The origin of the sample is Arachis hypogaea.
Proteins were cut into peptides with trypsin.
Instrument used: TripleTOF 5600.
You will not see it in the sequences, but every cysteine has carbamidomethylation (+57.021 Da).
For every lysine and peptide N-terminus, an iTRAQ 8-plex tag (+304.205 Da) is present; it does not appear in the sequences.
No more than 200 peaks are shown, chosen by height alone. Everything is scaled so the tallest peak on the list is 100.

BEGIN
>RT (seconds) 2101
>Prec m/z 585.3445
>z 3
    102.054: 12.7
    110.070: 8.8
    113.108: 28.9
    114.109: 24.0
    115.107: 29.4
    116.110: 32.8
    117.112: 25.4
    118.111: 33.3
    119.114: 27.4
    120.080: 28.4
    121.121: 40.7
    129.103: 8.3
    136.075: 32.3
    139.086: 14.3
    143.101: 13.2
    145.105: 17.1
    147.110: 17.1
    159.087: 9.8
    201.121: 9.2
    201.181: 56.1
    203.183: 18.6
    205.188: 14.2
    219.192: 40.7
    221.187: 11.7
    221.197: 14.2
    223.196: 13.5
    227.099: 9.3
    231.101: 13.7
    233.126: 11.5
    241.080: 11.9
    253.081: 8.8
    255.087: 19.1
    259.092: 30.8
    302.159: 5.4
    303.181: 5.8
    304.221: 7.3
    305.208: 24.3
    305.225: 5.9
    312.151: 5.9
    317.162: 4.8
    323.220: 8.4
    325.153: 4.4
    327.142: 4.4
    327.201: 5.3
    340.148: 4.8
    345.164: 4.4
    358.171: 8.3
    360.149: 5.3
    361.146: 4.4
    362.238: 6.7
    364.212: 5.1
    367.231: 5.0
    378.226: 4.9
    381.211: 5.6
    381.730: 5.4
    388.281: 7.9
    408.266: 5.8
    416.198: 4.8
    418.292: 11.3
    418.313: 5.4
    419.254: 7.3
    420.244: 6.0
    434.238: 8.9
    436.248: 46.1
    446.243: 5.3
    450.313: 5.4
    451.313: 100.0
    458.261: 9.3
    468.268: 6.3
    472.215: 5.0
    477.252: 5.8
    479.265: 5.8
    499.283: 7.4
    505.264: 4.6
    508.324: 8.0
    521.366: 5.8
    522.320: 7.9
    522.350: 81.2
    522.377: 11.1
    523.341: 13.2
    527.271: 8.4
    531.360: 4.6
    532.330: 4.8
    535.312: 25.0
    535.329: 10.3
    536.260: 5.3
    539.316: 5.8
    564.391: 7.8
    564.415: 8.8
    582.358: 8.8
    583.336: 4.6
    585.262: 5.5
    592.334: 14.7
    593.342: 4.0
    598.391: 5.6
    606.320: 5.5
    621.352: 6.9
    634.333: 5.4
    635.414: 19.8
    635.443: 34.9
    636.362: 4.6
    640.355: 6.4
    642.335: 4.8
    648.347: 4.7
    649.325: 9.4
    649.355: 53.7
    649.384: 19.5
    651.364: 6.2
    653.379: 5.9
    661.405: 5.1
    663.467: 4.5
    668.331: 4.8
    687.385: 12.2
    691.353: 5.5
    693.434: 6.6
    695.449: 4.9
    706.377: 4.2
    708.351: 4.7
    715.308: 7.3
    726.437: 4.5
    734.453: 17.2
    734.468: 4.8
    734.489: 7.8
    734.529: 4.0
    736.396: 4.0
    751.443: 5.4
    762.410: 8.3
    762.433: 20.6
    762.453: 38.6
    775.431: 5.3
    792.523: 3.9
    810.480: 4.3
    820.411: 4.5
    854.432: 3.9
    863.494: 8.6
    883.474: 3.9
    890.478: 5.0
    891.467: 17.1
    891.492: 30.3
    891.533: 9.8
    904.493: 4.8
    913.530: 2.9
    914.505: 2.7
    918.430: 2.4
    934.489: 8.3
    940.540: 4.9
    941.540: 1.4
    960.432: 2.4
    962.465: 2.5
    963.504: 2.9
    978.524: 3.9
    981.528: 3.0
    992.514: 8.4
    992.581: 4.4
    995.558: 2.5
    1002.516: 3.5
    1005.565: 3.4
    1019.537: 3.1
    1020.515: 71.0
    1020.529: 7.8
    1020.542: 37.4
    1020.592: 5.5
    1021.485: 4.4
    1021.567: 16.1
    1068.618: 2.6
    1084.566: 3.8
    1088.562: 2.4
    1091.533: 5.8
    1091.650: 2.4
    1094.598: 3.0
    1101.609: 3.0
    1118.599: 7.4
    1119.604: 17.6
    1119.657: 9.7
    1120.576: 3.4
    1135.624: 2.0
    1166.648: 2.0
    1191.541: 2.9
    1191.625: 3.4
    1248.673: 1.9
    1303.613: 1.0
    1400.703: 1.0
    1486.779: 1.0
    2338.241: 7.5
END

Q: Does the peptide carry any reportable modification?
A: No, none.

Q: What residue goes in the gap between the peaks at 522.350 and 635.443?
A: The gap equals 113.093 and corresponds to leucine or isoleucine (L/I), which has a residue mass of 113.084.

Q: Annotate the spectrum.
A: 451.31 is y1; 522.35 is y2; 635.44 is y3; 992.58 is y6; 436.25 is b1; 535.33 is b2; 592.33 is b3; 649.36 is b4; 762.45 is b5; 891.49 is b6; 1020.53 is b7; 1119.60 is b8; 1002.52 is b7-H2O; 408.27 is a1; 734.45 is a5; 863.49 is a6; 327.20 is int VGGI; 102.05 is immonium E; 113.11 is reporter ion; 114.11 is reporter ion; 115.11 is reporter ion; 116.11 is reporter ion; 117.11 is reporter ion; 118.11 is reporter ion; 119.11 is reporter ion; 121.12 is reporter ion; 593.34 is b3 M+1

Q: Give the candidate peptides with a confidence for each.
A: MVGGIEEVIAK, 99%

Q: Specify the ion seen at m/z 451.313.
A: That peak, m/z 451.313, is y1: the last residue (K), charge 1+.

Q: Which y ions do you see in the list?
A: y1, y2, y3 and y6.

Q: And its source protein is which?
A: ATP synthase subunit beta (Ahy_B09g099922, A0A444XW75), residues 550 to 560 (other genes whose proteins hold it: 1).

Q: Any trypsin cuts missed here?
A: None.